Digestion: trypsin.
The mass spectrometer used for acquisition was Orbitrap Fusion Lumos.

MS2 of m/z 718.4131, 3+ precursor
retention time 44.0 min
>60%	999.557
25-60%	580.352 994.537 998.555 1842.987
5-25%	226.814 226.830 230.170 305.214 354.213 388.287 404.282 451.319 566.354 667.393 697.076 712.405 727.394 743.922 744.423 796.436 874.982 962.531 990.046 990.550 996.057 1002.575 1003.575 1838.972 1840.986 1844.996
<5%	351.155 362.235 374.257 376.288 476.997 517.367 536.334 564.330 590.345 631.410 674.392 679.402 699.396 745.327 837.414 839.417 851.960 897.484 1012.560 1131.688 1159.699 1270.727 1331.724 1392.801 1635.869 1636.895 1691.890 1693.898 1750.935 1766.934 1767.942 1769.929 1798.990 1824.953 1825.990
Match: [+304.2071]-GTTYK[+304.2071]PTESEK[+304.2071]
Confidence in the match: near certain, 99%
Next best: none found
Monoisotopic mass: 2152.2197 Da
Precursor mass error: -1.1 ppm
Share of listed intensity explained: 22%
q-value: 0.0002
Stretches of unproven order: S9-E10
Fragment annotation:
305.214: whole tag
362.235: b1
451.319: y1
536.334: a3
564.330: b3
631.410: int(K[+304.2071]PT)
667.393: y3
679.402: b7^2
699.396: a4
712.405: p-H2O^3
727.394: b4
743.922: b8^2
744.423: b8^2 isotope
796.436: y4
851.960: b10^2
897.484: y5
994.537: y6
1159.699: b5